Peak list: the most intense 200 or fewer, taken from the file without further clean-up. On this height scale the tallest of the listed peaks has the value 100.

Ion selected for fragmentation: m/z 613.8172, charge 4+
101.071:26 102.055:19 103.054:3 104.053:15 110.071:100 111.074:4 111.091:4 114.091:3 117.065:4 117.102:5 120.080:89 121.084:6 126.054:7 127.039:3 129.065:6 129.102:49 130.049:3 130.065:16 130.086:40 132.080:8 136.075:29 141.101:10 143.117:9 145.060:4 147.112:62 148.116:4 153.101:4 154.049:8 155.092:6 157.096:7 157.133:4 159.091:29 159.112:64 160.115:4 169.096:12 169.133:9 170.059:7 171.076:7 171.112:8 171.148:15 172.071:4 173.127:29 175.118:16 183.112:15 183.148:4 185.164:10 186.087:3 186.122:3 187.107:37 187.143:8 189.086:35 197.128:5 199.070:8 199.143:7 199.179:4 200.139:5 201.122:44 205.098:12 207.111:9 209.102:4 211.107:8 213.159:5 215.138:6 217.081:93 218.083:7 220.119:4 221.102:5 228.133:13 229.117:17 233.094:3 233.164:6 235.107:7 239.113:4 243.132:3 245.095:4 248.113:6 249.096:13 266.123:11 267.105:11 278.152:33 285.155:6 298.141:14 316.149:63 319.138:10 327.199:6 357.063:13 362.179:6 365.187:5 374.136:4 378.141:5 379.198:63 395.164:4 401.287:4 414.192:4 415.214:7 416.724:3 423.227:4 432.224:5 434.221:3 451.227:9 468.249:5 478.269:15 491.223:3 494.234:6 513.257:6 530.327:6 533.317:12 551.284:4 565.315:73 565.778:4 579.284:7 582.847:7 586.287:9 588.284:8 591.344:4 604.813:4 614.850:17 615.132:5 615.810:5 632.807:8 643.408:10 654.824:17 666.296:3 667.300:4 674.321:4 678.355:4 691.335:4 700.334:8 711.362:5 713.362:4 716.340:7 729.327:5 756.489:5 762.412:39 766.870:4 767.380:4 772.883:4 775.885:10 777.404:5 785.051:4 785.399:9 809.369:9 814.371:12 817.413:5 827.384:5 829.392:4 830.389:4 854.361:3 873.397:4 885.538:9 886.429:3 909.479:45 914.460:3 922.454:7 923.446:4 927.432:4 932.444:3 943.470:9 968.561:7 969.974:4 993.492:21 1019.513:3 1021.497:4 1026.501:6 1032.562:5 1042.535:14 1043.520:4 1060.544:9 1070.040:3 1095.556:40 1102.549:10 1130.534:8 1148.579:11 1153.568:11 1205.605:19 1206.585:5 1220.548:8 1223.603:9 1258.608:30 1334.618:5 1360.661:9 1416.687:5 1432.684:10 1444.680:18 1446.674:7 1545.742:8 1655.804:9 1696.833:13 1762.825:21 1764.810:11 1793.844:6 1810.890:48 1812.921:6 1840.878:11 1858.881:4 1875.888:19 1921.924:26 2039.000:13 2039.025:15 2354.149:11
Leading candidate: VSEVVQHELAHQWFGNLVTMK
Posterior probability: 99%
Elemental formula: C111H170N30O31S
Theoretical neutral mass: 2451.2369 Da
Matched intensity: 60%
Protein match: Aminopeptidase (DASC09_049120, A0AAV5QRS4)
Stretches of unproven order: H7-A10, G15-N16
Fragment ions: y1 at 147.112 | y2 at 278.152 | y3 at 379.198 | y4 at 478.269 | y5 at 591.344 | y7 at 762.412 | y8 at 909.479 | y9 at 1095.556 | y10 at 1223.603 | y11 at 1360.661 | y15 at 1810.890 | y16++ at 969.974 | y17++ at 1019.513 | y20+++ at 785.051 | b2 at 187.107 | b3 at 316.149 | b4 at 415.214 | b20++ at 1153.568 | y1-H2O at 129.102 | y1-NH3 at 130.086 | y10-H2O at 1205.605 | y10-NH3 at 1206.585 | y14-H2O at 1655.804 | y15-NH3 at 1793.844 | y16-NH3 at 1921.924 | y18-NH3++ at 1060.544 | b2-H2O at 169.096 | b3-H2O at 298.141 | a2 at 159.112 | internal VV-CO at 171.148 | internal GN at 172.071 | internal VT-CO at 173.127 | internal VT-H2O at 183.112 | internal LV-CO at 185.164 | internal SE-CO at 189.086 | internal SE-H2O at 199.070 | internal VV at 199.143 | internal VQ-CO at 200.139 | internal VT at 201.122 | internal TM-CO at 205.098 | internal AH at 209.102 | internal EV-H2O at 211.107 | internal LV at 213.159 | internal EL-CO at 215.138 | internal SE at 217.081 | internal VQ at 228.133 | internal EV at 229.117 | internal TM at 233.094 | internal HE-CO at 239.113 | internal EL at 243.132 | internal HE-H2O at 249.096 | internal QH at 266.123 | internal HE at 267.105 | internal GNL at 285.155 | internal FGN at 319.138 | internal VVQ at 327.199 | internal QHE at 395.164 | internal FGNL at 432.224 | internal HELA at 451.227 | internal VQHE at 494.234 | Imm-Q at 101.071 | Imm-E at 102.055 | Imm-M at 104.053 | Imm-H at 110.071 | Imm-F at 120.080 | Imm-W at 159.091 | Imm-H 13C at 111.074 | Imm-F 13C at 121.084 | y1 13C at 148.116 | a2 13C at 160.115 | internal SE 13C at 218.083

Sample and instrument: Cleavage enzyme: trypsin. The data come from Q Exactive. The peak lists were processed by MaxQuant, which moves fragments of known charge to their 1+ m/z.